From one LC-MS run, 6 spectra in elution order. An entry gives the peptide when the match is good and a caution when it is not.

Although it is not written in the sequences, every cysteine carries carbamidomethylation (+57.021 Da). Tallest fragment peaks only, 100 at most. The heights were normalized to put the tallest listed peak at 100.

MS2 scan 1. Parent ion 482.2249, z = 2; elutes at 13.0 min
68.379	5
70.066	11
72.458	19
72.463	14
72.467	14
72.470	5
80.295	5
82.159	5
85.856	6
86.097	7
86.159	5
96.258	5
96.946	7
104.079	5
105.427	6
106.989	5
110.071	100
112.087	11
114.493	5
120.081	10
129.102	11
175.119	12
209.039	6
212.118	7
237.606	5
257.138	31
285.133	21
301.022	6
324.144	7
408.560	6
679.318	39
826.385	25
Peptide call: HFGMTAGSR - probable, 90%
Molecular formula: C40H62N14O12S; Calculated monoisotopic mass: 962.4392 Da; Explained intensity: 60%; Order not fixed by the main ion series: G3-S8
Fragment assignments: H immonium 110.071, R-NH3 immonium 112.087, F immonium 120.081, y1 175.119, a2 257.138, b2 285.133, b3-H2O 324.144, y7 679.318, y8 826.385

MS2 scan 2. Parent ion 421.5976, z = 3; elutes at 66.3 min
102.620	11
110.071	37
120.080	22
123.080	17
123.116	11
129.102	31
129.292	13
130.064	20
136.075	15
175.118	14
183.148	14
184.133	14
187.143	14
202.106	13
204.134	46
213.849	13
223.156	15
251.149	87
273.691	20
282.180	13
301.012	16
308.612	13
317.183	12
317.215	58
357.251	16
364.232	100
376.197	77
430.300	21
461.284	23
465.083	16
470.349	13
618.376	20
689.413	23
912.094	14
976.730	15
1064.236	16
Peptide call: LHIPIASTLLGK - confident, 99%
Molecular formula: C59H103N15O15; Calculated monoisotopic mass: 1261.7758 Da; Explained intensity: 53%; Order not fixed by the main ion series: L1-H2, S7-T8, G11-K12
Fragment assignments: H immonium 110.071, y1-H2O 129.102, y2 204.134, a2 223.156, b2 251.149, internal PIA 282.180, y3 317.215, b3 364.232, y4 430.300, b4 461.284, y6 618.376, y7 689.413

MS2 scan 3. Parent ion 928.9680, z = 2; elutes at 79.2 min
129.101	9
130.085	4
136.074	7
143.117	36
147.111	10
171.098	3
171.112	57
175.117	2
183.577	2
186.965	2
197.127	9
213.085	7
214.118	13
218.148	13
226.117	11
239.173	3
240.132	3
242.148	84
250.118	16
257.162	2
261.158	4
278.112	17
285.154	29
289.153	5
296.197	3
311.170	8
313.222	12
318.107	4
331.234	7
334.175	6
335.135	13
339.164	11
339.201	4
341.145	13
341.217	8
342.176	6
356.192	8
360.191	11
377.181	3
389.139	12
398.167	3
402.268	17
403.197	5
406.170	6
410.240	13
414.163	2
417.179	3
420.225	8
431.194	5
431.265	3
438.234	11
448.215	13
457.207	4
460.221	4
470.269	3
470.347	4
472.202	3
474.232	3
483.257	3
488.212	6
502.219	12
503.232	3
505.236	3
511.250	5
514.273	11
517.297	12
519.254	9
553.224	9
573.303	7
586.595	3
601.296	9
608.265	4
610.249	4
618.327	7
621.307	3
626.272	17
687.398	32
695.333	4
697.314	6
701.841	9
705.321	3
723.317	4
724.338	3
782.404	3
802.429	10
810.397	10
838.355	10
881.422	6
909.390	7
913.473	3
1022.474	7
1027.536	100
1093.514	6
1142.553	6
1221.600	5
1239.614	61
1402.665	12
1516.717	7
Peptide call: GIAVNYPDPQDGLDALAK - confident, 99%
Molecular formula: C82H129N21O28; Calculated monoisotopic mass: 1855.9316 Da; Explained intensity: 70%; Order not fixed by the main ion series: G1-I2, P9-Q10, G12-L13
Fragment assignments: y1-H2O 129.101, y1-NH3 130.085, Y immonium 136.074, a2 143.117, y1 147.111, b2 171.112, internal PD 213.085, internal VN 214.118, y2 218.148, internal PQ 226.117, b3 242.148, internal NY-CO 250.118, internal NY 278.112, internal AVN 285.154, y3-H2O 313.222, y3 331.234, internal DPQ 341.145, b4 341.217, internal VNY 377.181, internal PQDG 398.167, y4 402.268, b5-NH3 438.234, internal AVNY 448.215, internal VNYP 474.232, internal PQDGL 511.250, y10²⁺ 514.273, y5 517.297, internal PDPQD 553.224, b6-NH3 601.296, b6 618.327, internal PQDGLD 626.272, y7 687.398, y13²⁺ 701.841, y8 802.429, y9-NH3 913.473, y10 1027.536, y11 1142.553, y12-H2O 1221.600, y12 1239.614, y13 1402.665, y14 1516.717

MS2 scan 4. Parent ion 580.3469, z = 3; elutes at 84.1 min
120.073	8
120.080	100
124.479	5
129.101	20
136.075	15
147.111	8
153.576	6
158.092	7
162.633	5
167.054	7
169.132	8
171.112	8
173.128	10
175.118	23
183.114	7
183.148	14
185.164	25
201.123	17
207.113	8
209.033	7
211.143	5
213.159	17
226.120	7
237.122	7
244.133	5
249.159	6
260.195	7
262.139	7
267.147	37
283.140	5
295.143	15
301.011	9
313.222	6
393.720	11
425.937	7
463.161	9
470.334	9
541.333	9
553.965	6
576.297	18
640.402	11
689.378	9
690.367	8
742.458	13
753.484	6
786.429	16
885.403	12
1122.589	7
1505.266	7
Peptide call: IVVTGLGLVTPLGTGVDK - probable, 90%
Molecular formula: C79H139N19O24; Calculated monoisotopic mass: 1738.0240 Da; Explained intensity: 25%; Order not fixed by the main ion series: I1-V2, V3-G7, V9-T10, G13-V16
Fragment assignments: y1-H2O 129.101, y1 147.111, a2 185.164, b2 213.159, y2 262.139, y8²⁺ 393.720, y6 576.297, b7 640.402, y7 689.378, b8 753.484, y8 786.429

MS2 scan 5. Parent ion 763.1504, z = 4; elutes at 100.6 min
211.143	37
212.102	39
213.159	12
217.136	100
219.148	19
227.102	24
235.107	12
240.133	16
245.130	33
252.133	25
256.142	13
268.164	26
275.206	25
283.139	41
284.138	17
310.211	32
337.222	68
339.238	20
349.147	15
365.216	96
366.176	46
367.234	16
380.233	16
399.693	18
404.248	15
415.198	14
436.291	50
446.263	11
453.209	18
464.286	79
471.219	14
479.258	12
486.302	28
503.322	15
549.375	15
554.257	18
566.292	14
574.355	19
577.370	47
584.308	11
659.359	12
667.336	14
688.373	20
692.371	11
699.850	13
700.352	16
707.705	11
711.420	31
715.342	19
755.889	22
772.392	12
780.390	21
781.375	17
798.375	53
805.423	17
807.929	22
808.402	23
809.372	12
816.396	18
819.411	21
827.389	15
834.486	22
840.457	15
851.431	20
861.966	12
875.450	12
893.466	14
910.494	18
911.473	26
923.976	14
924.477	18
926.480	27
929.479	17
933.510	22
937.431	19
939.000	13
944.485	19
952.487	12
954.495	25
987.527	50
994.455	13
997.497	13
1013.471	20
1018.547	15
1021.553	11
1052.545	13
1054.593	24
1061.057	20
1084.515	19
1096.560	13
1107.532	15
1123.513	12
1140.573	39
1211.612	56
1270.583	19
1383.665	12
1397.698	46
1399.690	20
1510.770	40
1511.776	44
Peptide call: no confident match

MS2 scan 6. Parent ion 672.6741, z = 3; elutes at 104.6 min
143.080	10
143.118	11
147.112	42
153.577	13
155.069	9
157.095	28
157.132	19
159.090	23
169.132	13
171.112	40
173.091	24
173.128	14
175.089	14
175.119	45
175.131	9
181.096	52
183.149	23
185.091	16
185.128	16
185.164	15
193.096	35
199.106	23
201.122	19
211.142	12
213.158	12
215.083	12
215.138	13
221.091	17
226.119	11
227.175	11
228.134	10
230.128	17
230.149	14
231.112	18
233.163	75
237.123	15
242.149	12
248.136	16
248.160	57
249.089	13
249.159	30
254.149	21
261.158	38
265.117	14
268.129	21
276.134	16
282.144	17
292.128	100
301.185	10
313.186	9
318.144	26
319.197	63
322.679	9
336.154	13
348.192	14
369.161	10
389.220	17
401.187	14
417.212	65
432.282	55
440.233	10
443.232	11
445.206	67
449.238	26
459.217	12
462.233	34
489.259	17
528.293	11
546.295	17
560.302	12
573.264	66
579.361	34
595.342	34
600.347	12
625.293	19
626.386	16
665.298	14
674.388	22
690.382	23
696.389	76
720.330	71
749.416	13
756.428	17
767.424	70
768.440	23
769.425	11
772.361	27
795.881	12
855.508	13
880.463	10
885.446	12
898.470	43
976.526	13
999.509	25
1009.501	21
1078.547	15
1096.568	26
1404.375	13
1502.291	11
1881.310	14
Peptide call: (-17.03)-QGLYQFISPTMATYLATK - confident, 99%
Molecular formula: C94H142N20O27S; Calculated monoisotopic mass: 2015.0074 Da; Explained intensity: 42%; Order not fixed by the main ion series: Q1-L3, I7-S8
Fragment assignments: y1 147.112, y2-H2O 230.149, y2 248.160, a3 254.149, b3-NH3 265.117, b3 282.144, y3-H2O 301.185, internal ATY-H2O 318.144, y3 319.197, internal ATY 336.154, internal FIS 348.192, internal PTMA 401.187, a4 417.212, y4 432.282, b4 445.206, internal ATYL 449.238, internal GLYQ 462.233, b5 573.264, y5 595.342, internal PTMATY 665.298, y6 696.389, b6 720.330, y7-H2O 749.416, y7 767.424, y8-H2O 880.463, y8 898.470, y9 999.509, y10-H2O 1078.547, y10 1096.568

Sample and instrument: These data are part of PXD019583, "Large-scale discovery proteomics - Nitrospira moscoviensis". The biological source of the sample is Nitrospira moscoviensis. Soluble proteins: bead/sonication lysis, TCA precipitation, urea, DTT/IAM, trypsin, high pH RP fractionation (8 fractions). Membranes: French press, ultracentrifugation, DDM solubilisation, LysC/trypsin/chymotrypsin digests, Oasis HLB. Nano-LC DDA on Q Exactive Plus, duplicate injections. Enzyme used for proteolysis: trypsin.